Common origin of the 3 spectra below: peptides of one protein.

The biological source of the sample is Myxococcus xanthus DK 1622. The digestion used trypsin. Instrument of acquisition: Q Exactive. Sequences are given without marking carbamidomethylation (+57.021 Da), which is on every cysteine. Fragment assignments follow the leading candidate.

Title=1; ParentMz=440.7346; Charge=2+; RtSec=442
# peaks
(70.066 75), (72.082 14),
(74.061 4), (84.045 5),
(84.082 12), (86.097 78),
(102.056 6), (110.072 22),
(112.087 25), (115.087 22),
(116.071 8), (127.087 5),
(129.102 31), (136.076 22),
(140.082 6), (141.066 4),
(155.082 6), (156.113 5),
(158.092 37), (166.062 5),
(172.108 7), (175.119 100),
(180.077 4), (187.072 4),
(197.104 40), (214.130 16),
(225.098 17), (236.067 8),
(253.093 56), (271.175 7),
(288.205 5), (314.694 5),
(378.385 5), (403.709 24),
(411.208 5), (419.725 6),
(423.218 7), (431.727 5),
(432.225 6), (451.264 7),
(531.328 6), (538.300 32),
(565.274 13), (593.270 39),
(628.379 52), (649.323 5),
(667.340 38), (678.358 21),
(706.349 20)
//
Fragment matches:
175.119	y1 +R
288.205	y2 +L
451.264	y3 +Y
538.300	y4 +S
667.340	y5 +E
214.130	b2 +GR
593.270	b5 +ESY
706.349	b6 +L
158.092	y1-NH3
271.175	y2-NH3
649.323	y5-H2O
403.709	y6-NH3++
197.104	b2-NH3
565.274	a5
678.358	a6
431.727	p-H2O++
432.225	p-NH3++
84.045	imm. E-H2O
86.097	imm. L/I
102.056	imm. E
112.087	imm. R-NH3
136.076	imm. Y
Ranked matches: {"GRESYLR": "99%"}

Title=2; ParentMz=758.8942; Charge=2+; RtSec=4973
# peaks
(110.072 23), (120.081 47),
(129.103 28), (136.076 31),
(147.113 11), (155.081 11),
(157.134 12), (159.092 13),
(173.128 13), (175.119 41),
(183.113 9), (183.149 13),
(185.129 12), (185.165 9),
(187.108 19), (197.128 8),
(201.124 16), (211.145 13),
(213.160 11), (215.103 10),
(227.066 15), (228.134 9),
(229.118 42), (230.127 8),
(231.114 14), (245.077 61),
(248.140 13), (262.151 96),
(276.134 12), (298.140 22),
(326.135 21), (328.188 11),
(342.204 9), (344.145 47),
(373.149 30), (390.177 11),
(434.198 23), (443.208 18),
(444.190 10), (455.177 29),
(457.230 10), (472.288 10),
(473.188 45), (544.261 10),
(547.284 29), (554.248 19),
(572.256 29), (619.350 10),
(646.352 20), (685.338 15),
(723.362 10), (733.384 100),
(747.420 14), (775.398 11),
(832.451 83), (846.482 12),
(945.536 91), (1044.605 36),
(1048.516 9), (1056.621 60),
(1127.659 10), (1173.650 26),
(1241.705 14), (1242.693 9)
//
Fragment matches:
175.119	y1 +R
262.151	y2 +S
434.198	y4 +GD
547.284	y5 +I
646.352	y6 +V
733.384	y7 +S
832.451	y8 +V
945.536	y9 +L
1044.605	y10 +V
1173.650	y11 +E
245.077	b2 +ED
344.145	b3 +V
473.188	b4 +E
572.256	b5 +V
685.338	b6 +L
227.066	b2-H2O
326.135	b3-H2O
455.177	b4-H2O
554.248	b5-H2O
544.261	a5
185.165	int. VL-CO
187.108	int. VS
201.124	int. VE-CO
213.160	int. VL
215.103	int. DV
229.118	int. VE
328.188	int. VEV
342.204	int. EVL
Ranked matches: {"EDVEVLVSVIGDSR": "99%"}

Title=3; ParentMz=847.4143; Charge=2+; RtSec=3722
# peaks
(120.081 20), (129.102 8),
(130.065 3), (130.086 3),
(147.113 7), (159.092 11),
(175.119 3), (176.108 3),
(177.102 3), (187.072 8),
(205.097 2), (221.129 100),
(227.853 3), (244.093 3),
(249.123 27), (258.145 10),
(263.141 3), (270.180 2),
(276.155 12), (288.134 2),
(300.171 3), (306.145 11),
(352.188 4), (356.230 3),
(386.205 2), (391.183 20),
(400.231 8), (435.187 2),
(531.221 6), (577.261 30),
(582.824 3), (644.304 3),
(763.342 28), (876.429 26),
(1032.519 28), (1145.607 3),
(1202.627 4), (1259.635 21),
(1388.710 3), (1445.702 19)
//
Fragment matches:
147.113	y1 +K
276.155	y2 +E
391.183	y3 +D
577.261	y4 +W
763.342	y5 +W
876.429	y6 +L
1032.519	y8 +GV
1145.607	y9 +L
1202.627	y10 +G
1259.635	y11 +G
1388.710	y12 +E
1445.702	y13 +G
249.123	b2 +TF
306.145	b3 +G
435.187	b4 +E
129.102	y1-H2O
130.086	y1-NH3
258.145	y2-H2O
288.134	b3-H2O
531.221	b6-H2O
644.304	b7-H2O
221.129	a2
177.102	int. FG-CO
187.072	int. GE
205.097	int. FG
244.093	int. GEG
270.180	int. LGV
300.171	int. LW
120.081	imm. F
159.092	imm. W
Ranked matches: {"TFGEGGLGVLWWDEK": "99%"}

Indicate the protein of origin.
DUF481 domain-containing protein (MXAN_6090, Q1CZE8).

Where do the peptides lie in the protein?
TFGEGGLGVLWWDEK (195-209), GRESYLR (213-219), EDVEVLVSVIGDSR (267-280).

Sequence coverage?
They account for 36 of the protein's 330 residues (11%).